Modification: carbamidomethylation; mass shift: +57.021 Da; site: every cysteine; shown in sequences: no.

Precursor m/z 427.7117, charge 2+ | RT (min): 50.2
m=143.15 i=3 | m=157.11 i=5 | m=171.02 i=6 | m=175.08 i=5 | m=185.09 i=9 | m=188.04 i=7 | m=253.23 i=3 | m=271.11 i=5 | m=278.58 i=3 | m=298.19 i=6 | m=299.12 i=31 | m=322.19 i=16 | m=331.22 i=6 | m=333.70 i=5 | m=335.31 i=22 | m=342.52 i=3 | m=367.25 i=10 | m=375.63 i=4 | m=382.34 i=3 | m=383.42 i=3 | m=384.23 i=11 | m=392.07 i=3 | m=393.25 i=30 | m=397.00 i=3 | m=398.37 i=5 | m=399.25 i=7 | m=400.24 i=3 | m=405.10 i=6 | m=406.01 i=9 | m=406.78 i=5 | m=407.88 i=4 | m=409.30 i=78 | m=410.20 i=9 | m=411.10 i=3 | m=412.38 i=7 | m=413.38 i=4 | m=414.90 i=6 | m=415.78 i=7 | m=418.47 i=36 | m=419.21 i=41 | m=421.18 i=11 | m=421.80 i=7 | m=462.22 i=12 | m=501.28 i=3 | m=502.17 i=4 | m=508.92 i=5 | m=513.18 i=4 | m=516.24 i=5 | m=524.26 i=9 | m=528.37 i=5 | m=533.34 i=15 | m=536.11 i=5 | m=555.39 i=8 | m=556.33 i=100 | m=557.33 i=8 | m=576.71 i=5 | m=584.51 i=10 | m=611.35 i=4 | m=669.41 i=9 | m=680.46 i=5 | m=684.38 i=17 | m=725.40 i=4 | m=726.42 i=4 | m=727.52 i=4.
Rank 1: [Delta:H(2)C(2)]-SGQYAFR
Est. probability: 0.85
Not ruled out: none of these (0.15)
Calculated mass: 853.4083 Da | Cleavages seen: 5 of 6 | Source protein: Large ribosomal subunit protein bL20 (rplT, A6QHL2) | Protein positions: 42-48 | Protein's organism: Staphylococcus aureus | Observed mass: 853.409 Da
Annotated peaks: 556.33 y4, 419.21 parent-H2O^2, 299.12 b3, 393.25 y3, 684.38 y5, 322.19 y2, 533.34 b5, 462.22 b4, 557.33 y4 iso1, 171.02 b2, 157.11 y1-H2O, 271.11 a3, 175.08 y1, 680.46 b6, 516.24 b5-NH3, 143.15 a2

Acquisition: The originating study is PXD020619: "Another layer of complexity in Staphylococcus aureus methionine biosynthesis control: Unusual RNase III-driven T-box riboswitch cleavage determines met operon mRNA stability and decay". Sample: Staphylococcus aureus subsp. aureus str. Newman. Protein digestion was performed with trypsin. Fragmentation: CID. Fragment m/z values are accurate only to about 0.5.